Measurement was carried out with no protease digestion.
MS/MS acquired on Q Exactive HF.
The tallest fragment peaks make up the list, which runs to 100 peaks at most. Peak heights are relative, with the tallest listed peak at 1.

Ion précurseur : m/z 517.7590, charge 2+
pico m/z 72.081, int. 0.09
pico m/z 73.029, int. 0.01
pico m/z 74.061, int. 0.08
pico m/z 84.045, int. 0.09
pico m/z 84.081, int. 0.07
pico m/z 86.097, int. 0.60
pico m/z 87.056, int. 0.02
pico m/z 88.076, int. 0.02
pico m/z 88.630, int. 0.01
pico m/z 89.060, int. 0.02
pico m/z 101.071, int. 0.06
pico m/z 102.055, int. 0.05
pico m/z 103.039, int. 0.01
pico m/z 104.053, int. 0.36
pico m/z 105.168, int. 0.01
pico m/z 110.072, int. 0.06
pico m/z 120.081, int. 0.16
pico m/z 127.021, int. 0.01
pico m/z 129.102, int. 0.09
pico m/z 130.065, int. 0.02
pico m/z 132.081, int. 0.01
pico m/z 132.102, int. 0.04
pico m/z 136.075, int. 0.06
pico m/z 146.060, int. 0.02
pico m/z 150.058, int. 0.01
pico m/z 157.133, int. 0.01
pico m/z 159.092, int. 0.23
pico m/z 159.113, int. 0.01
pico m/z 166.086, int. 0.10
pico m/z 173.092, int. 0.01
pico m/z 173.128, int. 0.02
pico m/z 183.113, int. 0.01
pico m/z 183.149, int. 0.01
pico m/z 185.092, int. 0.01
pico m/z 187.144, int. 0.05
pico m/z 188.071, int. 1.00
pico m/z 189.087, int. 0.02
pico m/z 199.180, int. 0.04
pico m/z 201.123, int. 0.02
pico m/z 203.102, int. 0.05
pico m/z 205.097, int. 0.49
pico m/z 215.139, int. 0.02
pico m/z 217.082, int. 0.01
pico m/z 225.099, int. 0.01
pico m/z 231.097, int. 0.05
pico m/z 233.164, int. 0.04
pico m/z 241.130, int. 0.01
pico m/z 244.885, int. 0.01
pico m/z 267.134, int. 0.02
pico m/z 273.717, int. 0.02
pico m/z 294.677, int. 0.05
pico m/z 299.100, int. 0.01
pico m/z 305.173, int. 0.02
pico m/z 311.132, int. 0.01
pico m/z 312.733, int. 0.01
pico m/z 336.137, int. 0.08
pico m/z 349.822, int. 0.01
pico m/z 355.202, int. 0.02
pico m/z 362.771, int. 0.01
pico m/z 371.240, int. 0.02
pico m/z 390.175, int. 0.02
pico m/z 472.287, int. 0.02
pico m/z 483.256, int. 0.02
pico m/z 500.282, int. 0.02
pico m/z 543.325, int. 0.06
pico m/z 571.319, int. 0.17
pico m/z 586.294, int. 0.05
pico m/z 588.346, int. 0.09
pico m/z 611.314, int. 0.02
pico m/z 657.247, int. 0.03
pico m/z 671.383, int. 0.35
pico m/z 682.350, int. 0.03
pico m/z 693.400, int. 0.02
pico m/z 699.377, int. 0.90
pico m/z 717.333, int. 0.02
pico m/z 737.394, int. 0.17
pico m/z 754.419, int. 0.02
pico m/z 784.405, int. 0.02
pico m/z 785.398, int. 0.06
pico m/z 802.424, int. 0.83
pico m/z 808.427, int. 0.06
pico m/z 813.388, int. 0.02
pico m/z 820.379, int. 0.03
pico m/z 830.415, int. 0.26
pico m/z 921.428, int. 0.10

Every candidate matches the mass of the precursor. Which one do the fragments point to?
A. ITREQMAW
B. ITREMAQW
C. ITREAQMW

Which one? C, ITREAQMW.

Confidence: 99%
Assigned peaks: 699.377 b6 | 802.424 a7 | 86.097 imm L/I | 205.097 y1 | 104.053 imm M | 671.383 a6 | 830.415 b7 | 159.092 imm W | 571.319 b5 | 921.428 y7 | 84.045 imm E-H2O | 336.137 y2 | 74.061 imm T | 543.325 a5 | 101.071 imm Q | 187.144 a2 | 102.055 imm E | 820.379 y6 | 682.350 b6-NH3 | 500.282 b4 | 215.139 b2 | 813.388 b7-NH3 | 483.256 b4-NH3 | 371.240 b3 | 472.287 a4